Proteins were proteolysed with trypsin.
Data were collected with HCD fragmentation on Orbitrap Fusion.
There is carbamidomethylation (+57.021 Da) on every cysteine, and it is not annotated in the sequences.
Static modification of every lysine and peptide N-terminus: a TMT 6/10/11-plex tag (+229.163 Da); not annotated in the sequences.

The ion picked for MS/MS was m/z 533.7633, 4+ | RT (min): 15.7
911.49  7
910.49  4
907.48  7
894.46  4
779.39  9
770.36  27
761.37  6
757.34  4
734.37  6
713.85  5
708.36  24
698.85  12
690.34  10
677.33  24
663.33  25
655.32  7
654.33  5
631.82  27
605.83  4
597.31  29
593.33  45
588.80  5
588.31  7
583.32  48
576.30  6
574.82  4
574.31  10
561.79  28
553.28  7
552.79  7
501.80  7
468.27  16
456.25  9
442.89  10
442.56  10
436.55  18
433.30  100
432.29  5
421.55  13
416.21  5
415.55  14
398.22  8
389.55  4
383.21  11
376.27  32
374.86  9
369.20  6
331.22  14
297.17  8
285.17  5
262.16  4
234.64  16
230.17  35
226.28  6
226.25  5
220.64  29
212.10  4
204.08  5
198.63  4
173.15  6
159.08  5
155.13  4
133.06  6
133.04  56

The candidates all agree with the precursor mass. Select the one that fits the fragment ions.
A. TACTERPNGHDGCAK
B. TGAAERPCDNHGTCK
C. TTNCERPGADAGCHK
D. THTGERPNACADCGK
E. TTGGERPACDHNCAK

Result: D, THTGERPNACADCGK. Matched b and y ions by option: 5 for A, 3 for B, 3 for C, 17 for D and 2 for E.

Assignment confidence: very high
Matched peaks: 433.30 [y2] | 133.04 [imm C(cam)] | 593.33 [y3] | 230.17 [tag ion] | 376.27 [y1] | 597.31 [b9^2+] | 561.79 [b8^2+] | 770.36 [b12^2+] | 708.36 [y4] | 677.33 [b10^2+] | 234.64 [b2^2+] | 468.27 [b2] | 331.22 [b1] | 690.34 [y4-H2O] | 456.25 [b6^2+] | 374.86 [b8^3+] | 779.39 [y5] | 297.17 [y3^2+] | 588.31 [b9-H2O^2+] | 553.28 [b8-NH3^2+] | 911.49 [b6] | 552.79 [b8-H2O^2+] | 576.30 [y3-NH3] | 369.20 [b5-H2O^2+] | 761.37 [y5-H2O] | 285.17 [b3^2+] | 588.80 [b9-NH3^2+] | 159.08 [int TG] | 212.10 [int PN] | 894.46 [b6-NH3]